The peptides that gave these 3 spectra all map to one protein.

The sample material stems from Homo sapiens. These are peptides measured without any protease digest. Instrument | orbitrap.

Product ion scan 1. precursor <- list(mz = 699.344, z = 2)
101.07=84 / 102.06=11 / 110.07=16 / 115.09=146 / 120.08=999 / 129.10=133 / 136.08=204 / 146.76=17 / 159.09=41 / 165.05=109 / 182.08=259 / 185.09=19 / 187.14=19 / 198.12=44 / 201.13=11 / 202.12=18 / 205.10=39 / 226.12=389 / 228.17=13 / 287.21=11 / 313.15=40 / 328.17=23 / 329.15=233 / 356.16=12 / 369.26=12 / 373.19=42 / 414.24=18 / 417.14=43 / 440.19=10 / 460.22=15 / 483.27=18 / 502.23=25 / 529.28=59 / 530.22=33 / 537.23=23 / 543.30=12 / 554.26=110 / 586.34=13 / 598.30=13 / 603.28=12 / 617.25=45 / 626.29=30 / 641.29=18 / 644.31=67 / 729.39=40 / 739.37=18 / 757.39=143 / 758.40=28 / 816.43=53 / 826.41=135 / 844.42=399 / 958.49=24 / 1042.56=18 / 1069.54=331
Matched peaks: 101.07: immonium Q; 120.08: immonium F; 136.08: immonium Y; 159.09: immonium W; 182.08: y1; 185.09: internal-SP; 198.12: internal-PQ-CO; 201.13: internal-IS; 226.12: internal-PQ; 228.17: b2; 313.15: internal-SPQ; 329.15: y2; 373.19: internal-PQF; 414.24: b3; 417.14: internal-WDD; 440.19: y3-NH3; 529.28: b4; 530.22: internal-WDDI; 537.23: y4-NH3; 554.26: y4; 626.29: b5-H2O; 641.29: y5; 644.31: b5; 729.39: a6; 739.37: b6-H2O; 757.39: b6; 816.43: a7; 826.41: b7-H2O; 844.42: b7; 1069.54: b9
Possible identities:
* KVWDDISPQFY [secure]

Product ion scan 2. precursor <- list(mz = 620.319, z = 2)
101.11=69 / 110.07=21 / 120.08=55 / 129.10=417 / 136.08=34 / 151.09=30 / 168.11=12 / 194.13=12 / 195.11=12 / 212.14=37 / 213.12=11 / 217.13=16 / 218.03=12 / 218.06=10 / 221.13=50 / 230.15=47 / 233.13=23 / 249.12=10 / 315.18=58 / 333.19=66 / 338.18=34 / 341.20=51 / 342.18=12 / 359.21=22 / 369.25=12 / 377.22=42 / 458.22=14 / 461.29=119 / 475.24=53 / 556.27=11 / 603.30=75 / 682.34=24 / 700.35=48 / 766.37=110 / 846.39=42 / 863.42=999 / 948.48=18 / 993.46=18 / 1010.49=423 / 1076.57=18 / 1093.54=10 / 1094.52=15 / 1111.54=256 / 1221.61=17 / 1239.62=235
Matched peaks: 101.11: a1; 110.07: immonium H; 120.08: immonium F; 136.08: immonium Y; 212.14: b2-H2O; 213.12: b2-NH3; 221.13: internal-TF-CO; 230.15: b2; 249.12: internal-TF; 338.18: y2; 359.21: b3-H2O; 377.22: b3; 458.22: y3-NH3; 475.24: y3; 556.27: y8++; 603.30: y4; 682.34: internal-PYQHR; 766.37: y5; 846.39: y6-NH3; 863.42: y6; 993.46: y7-NH3; 1010.49: y7; 1111.54: y8
Possible identities:
* KTFPYQHRY [secure]

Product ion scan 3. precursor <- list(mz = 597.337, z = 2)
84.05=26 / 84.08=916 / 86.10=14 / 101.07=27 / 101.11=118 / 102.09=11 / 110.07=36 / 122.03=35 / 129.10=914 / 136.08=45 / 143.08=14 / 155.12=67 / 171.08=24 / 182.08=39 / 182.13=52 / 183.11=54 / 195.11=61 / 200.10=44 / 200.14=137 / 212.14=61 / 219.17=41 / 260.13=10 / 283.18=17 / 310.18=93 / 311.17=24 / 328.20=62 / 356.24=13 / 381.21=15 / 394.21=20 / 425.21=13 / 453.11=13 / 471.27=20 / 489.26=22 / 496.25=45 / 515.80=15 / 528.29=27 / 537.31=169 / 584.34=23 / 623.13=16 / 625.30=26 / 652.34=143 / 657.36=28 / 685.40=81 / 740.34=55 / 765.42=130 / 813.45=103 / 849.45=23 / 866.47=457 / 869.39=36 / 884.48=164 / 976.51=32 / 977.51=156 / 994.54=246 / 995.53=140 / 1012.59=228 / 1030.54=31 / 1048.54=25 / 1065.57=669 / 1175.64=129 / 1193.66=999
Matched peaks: 84.05: immonium Q-NH3; 84.08: immonium K-NH3; 86.10: immonium L/I; 101.07: immonium Q; 101.11: a1; 136.08: immonium Y; 182.08: y1; 182.13: b2-H2O; 183.11: b2-NH3; 200.10: internal-AQ; 200.14: b2; 310.18: b3-H2O; 311.17: b3-NH3; 328.20: b3; 356.24: internal-RAK; 381.21: y3; 471.27: internal-DRAK; 537.31: y4; 652.34: y5; 657.36: b6; 765.42: y6; 813.45: b7; 849.45: y7-NH3; 866.47: y7; 884.48: b8; 976.51: y8-H2O; 977.51: y8-NH3; 994.54: y8; 1012.59: b9; 1048.54: y9-NH3; 1065.57: y9; 1193.66: p
Possible identities:
* KAQTIDRAKY [secure]

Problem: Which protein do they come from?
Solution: THO complex subunit 2 (THOC2, Q8NI27).